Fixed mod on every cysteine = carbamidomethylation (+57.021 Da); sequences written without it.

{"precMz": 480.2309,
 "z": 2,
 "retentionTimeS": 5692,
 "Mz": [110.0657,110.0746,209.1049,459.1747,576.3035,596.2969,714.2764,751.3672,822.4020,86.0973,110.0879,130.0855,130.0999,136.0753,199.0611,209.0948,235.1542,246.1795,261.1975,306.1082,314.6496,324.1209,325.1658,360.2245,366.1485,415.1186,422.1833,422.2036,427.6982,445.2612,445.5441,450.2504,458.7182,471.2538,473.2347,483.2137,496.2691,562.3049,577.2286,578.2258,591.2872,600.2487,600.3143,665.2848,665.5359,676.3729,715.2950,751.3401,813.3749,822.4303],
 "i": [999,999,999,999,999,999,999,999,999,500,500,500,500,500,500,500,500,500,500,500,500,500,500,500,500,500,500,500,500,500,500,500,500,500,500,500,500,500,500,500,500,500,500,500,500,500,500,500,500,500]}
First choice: HADFENVK
Conf.: very strong, 99%
Mods: none | Elemental formula: C42H62N12O14 | Calculated monoisotopic mass: 958.4508 Da | Explained intensity: 31% | Backbone bonds with an ion: 6 of 7 | Protein match: Protein GrpE (grpE, P55970) | Organism: Helicobacter pylori | Termini: one end was not made by the enzyme
Annotated peaks: 246.1795 = y2 | 360.2245 = y3 | 751.3672 = y6 | 822.4020 = y7 | 209.1049 = b2 | 324.1209 = b3 | 600.2487 = b5 | 714.2764 = b6 | 813.3749 = b7 | 130.0855 = y1-NH3 | 471.2538 = y4-H2O | 306.1082 = b3-H2O | 110.0746 = a1

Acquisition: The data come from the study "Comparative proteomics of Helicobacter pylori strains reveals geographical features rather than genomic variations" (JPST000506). The protease here was trypsin.